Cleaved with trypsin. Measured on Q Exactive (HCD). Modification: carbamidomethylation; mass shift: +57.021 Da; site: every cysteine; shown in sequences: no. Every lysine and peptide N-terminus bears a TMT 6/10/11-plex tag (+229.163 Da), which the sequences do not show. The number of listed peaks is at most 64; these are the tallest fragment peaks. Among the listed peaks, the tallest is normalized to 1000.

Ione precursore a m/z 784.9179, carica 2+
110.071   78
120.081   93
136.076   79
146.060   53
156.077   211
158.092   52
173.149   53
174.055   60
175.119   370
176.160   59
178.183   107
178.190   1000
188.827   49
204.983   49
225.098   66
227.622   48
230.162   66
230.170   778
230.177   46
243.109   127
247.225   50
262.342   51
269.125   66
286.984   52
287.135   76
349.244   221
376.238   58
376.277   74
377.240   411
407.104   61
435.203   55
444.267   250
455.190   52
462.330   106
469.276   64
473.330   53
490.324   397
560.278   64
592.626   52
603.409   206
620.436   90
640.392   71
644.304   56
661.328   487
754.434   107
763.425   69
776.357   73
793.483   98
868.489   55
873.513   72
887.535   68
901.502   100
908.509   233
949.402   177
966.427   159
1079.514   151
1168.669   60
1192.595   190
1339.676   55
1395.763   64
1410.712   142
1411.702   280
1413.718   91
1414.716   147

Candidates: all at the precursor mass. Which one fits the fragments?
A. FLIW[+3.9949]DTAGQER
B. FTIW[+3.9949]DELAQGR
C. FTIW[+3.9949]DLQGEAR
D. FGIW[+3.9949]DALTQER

A

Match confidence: probable
Identified fragments: y1 (175.119), y5 (560.278), y6 (661.328), y7 (776.357), y8 (966.427), y9 (1079.514), y10 (1192.595), b1 (377.240), b2 (490.324), b3 (603.409), b4 (793.483), b5 (908.509), y1-NH3 (158.092), y2-NH3 (287.135), y6-NH3 (644.304), y8-NH3 (949.402), a1 (349.244), a2 (462.330), immonium F (120.081), cleaved tag (230.170)